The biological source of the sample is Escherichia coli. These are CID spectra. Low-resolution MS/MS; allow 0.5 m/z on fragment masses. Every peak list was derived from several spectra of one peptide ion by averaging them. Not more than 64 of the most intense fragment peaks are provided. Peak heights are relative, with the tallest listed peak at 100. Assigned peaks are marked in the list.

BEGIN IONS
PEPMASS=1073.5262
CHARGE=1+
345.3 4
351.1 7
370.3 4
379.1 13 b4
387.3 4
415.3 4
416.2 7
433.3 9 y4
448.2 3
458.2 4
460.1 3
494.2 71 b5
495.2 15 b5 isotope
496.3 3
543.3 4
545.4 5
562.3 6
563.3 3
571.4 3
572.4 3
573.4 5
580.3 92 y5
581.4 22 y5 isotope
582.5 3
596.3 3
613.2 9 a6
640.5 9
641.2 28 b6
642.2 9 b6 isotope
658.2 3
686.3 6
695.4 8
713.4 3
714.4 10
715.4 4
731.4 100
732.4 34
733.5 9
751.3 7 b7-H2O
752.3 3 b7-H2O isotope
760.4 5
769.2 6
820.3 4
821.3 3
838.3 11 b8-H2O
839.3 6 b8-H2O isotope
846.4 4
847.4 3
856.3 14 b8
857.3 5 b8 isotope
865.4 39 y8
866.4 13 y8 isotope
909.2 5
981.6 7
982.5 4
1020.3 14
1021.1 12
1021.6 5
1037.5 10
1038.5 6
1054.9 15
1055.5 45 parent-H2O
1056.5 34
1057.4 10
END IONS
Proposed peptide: Q[Gln->pyro-Glu]PGLDFQSAK
Estimated probability: 99%
Modified residues: cyclisation to pyroglutamate on Q1 | Formula: C48H72N12O16 | Theoretical neutral mass: 1072.5189 Da | Bond coverage: 5 of 9 | Species: Escherichia coli | Order taken from the database: Q1-P2, G3-L4, Q7-S8, A9-K10